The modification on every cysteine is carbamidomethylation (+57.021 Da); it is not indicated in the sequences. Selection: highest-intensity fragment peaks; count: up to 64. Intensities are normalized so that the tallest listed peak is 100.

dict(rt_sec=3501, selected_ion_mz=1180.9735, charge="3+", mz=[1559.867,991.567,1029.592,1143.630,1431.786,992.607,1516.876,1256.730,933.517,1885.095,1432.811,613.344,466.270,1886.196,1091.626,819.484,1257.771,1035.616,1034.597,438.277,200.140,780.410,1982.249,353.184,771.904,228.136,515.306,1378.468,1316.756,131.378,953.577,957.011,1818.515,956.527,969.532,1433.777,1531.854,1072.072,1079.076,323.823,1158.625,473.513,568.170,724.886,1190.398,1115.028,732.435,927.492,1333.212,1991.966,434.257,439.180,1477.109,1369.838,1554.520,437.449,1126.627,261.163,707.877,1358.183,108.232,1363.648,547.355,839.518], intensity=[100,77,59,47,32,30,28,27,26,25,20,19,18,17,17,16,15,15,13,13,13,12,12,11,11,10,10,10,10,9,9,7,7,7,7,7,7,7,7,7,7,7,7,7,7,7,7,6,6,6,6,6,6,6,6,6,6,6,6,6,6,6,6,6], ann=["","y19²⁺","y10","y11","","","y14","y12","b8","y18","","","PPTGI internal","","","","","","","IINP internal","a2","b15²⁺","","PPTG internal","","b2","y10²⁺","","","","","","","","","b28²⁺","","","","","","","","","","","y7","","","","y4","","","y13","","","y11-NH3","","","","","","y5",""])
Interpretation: NLSLRYSVTGPGADQPPTGIFIINPISGQLSVTK
Confidence in the match: 90%
Modifications: none
Formula: C159H258N42O49
Calculated monoisotopic mass: 3539.8988 Da
Precursor error: -0.0 ppm
Cleavages seen: 13 of 33
Protein match: Cadherin-2 (CDH2, P19022)
Position in protein: 190-223
Protein's organism: Homo sapiens
Observed mass: 3539.899 Da
Order not shown by the fragments: N1-L2, S3-V8, T9-Q15, P17-I20, P25-S27, S31-K34

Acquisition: Species: Homo sapiens. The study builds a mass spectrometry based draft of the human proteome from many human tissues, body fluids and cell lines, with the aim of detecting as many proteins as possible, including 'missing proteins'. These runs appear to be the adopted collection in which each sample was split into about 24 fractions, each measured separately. The protease here was trypsin. Peptide fragmentation: HCD.